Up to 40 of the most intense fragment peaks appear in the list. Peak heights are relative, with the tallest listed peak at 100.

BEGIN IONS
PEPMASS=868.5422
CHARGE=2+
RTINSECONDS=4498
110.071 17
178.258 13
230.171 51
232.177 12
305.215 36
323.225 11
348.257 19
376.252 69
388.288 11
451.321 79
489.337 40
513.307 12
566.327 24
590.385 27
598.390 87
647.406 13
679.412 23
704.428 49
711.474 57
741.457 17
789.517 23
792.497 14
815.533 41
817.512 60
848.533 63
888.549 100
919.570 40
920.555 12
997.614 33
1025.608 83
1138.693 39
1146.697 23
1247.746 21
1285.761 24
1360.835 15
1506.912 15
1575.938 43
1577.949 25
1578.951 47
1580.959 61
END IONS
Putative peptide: [+304.2071]-ALTGGIAHLFK[+304.2071] (secure)
Modified residues: a TMTpro tag on the N-terminus and a TMTpro tag on K11
Monoisotopic mass: 1735.0642 Da
Mass error: +3.3 ppm
Matched intensity: 71%
Protein match: Dihydrolipoyl dehydrogenase, mitochondrial (Dld, O08749)
Protein's organism: Mus musculus
Stretches of unproven order: none
Peaks accounted for: 451.32 (y1) | 598.39 (y2) | 711.47 (y3) | 848.53 (y4) | 919.57 (y5) | 1146.70 (y8) | 1247.75 (y9) | 1360.84 (y10) | 376.25 (b1) | 489.34 (b2) | 590.39 (b3) | 647.41 (b4) | 704.43 (b5) | 817.51 (b6) | 888.55 (b7) | 1025.61 (b8) | 513.31 (b8++) | 1138.69 (b9) | 1285.76 (b10) | 348.26 (a1) | 789.52 (a6) | 997.61 (a8) | 110.07 (Imm-H) | 305.22 (tag ion)
Probably co-isolated: [+304.2071]-FNIIQPGPIK[+304.2071] (2+), giving 566.33 (b2) | 679.41 (b3) | 792.50 (b4) | 815.53 (y5) | 920.56 (b5)

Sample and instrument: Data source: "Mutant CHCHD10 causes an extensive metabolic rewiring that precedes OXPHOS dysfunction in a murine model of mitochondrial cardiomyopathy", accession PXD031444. The sample is from Mus musculus. Conditions of this sample: material: heart. The sample was digested using trypsin. Mass spectrometer Orbitrap Fusion Lumos, fragmentation HCD.